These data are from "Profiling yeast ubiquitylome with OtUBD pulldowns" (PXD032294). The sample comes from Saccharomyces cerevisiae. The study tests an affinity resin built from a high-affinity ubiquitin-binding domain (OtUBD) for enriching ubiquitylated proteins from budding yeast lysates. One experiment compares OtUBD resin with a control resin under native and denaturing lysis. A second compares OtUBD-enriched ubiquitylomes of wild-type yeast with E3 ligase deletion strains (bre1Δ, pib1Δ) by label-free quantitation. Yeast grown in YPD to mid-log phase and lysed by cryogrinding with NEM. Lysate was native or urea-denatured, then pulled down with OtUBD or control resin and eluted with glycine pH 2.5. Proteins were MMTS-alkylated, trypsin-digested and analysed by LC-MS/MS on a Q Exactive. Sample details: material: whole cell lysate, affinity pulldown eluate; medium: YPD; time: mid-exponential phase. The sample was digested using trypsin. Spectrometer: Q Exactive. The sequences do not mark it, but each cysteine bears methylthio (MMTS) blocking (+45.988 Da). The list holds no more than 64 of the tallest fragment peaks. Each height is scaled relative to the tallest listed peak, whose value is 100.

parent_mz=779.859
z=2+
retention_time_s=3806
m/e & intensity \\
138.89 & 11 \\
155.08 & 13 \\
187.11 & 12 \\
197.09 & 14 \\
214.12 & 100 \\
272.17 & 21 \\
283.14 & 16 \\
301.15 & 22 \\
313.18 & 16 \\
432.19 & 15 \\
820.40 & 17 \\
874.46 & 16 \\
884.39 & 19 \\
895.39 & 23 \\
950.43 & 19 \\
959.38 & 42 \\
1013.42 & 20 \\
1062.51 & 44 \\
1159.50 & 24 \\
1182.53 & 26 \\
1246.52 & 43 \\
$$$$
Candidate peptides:
1. VNVSSISENM[Oxidation]YGSR [90%]
Molecular formula: C63H103N19O25S
Cleavages seen: 4 of 13
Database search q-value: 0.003
Taxon: Saccharomyces cerevisiae
Observed mass: 1557.703 Da
Residues the ladder does not order: V1-N2, S5-I6, S7-R14
Marked peaks:
187.11 → int VS
197.09 → b(2)-NH3+
214.12 → b(2)+
283.14 → int NVS-H2O
301.15 → int NVS
313.18 → b(3)+
895.39 → y(8)-CH4SO+
959.38 → y(8)+
1159.50 → y(10)+
1182.53 → y(11)-CH4SO+
1246.52 → y(11)+